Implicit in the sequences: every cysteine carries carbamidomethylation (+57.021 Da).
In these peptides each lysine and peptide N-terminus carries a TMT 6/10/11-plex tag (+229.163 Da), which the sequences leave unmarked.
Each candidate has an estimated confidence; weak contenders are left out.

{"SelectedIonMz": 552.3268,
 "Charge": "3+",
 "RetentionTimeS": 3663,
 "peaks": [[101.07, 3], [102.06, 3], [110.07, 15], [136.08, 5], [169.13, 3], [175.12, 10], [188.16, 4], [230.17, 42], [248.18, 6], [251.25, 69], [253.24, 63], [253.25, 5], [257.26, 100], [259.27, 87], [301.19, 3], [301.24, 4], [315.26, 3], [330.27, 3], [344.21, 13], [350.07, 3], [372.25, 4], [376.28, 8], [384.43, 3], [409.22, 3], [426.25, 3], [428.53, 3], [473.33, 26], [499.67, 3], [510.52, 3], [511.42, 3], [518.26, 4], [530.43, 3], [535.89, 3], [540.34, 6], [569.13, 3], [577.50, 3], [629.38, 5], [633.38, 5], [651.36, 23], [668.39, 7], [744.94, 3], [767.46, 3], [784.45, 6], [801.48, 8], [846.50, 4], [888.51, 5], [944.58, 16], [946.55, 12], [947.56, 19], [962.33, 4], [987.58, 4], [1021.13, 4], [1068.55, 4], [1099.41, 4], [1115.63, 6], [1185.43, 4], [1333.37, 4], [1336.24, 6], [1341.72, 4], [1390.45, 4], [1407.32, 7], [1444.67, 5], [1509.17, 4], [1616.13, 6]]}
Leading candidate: NPVQVSPDGKR (probable, 90%)
Molecular formula: C66[13C]8H125N19[15N]2O21
Monoisotopic mass: 1653.9568 Da
Intensity explained: 16%
Cleavages seen: 6 of 10
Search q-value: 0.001
Matched peaks:
* 175.12 = y1
* 801.48 = y5
* 888.51 = y6
* 987.58 = y7
* 1115.63 = y8
* 344.21 = b1
* 540.34 = b3
* 668.39 = b4
* 767.46 = b5
* 784.45 = y5-17
* 101.07 = imm(Q)
* 230.17 = whole tag

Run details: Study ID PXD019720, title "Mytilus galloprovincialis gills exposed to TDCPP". This one is from Mytilus galloprovincialis. Experimental condition: run type: fraction series; material: gills; mixed conditions: control, solvent control (acetone) and TDCPP 10 µg/L at 7 and 28 days; extract: high pH reversed-phase peptide fraction; fraction: fraction 5. The protein sample was treated with trypsin for digestion. What were the spectra measured on? LTQ Orbitrap Elite.